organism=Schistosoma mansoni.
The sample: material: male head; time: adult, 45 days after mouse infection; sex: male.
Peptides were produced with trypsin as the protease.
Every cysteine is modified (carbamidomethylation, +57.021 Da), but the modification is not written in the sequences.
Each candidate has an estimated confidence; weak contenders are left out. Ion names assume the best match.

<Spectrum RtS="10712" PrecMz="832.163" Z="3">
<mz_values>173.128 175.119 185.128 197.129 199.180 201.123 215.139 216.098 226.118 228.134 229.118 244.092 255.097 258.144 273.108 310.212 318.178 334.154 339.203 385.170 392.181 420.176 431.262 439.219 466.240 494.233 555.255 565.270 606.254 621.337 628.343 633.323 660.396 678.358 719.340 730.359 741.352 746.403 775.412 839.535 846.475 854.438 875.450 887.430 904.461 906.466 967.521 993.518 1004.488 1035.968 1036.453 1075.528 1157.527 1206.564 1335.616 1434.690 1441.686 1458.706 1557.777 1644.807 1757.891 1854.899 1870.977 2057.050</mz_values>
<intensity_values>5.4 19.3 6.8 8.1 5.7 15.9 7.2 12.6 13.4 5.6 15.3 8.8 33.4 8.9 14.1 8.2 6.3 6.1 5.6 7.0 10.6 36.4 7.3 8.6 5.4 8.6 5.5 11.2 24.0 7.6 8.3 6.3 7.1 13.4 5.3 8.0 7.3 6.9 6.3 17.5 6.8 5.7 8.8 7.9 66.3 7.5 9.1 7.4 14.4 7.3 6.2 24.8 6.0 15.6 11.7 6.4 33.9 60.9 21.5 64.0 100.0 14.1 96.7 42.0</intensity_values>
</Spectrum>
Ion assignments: {"318.178": "y3 +GNK", "431.262": "y4 +L", "839.535": "y8", "244.092": "b2 +NE", "494.233": "b4 +LH", "565.270": "b5 +A", "678.358": "b6 +L", "906.466": "b8 +LD", "621.337": "b11-H2O^2", "216.098": "a2", "466.240": "a4"}
What it could be:
#1 NELHALLDKPQLLGIPVLVLGNK, 0.90
Formula: C115H196N30O31
Intensity explained: 10%
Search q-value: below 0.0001
Source protein: ADP-ribosylation factor-like 10, arl10 (G4VC98)
Residues: 109-131
Taxon: Schistosoma mansoni
Stretches of unproven order: N1-E2, L3-H4, L7-D8, K9-I15, P16-V19, G21-K23